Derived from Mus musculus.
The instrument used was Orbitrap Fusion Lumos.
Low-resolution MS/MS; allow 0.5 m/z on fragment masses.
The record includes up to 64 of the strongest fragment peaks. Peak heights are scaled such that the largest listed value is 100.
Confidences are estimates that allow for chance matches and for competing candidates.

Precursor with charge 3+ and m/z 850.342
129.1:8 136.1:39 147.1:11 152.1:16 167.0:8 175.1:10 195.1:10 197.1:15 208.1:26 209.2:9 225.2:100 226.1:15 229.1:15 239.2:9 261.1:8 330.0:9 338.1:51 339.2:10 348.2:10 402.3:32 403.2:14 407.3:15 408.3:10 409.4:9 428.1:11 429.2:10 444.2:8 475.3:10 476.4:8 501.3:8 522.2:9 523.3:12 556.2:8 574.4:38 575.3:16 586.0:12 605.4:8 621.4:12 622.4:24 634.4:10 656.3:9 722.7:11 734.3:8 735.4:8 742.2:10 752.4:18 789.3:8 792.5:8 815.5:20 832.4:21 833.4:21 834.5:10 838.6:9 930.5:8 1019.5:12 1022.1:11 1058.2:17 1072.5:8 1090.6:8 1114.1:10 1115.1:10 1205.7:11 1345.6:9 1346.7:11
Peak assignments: [(175.1, "y(1)"), (402.3, "y(3)"), (574.4, "y(5)"), (833.4, "y(8)"), (1019.5, "y(10)"), (1090.6, "y(11)"), (1205.7, "y(12)"), (722.7, "y(14)^2"), (225.2, "b(2)"), (338.1, "b(3)"), (930.5, "y(9)-18"), (1072.5, "y(11)-18"), (1345.6, "y(14)-98"), (742.2, "y(15)-98^2"), (832.4, "y(16)-18^2"), (1022.1, "y(20)-98^2"), (1114.1, "y(22)-98^2"), (752.4, "b(15)-98^2"), (838.6, "b(17)-98^2"), (197.1, "a(2)"), (575.3, "y(5) M+1"), (834.5, "y(8) M+1")]
Sequence: SHLAEDSQTHS(+79.97)ADAADGSDGDLNR
Confidence: 0.55
Alternatives: SHLAEDSQT(+79.97)HSADAADGSDGDLNR, probability 0.35; SHLAEDS(+79.97)QTHSADAADGSDGDLNR, probability 0.10
Too few site-determining ions to place the modification firmly.
Observed mass: 2548.004 Da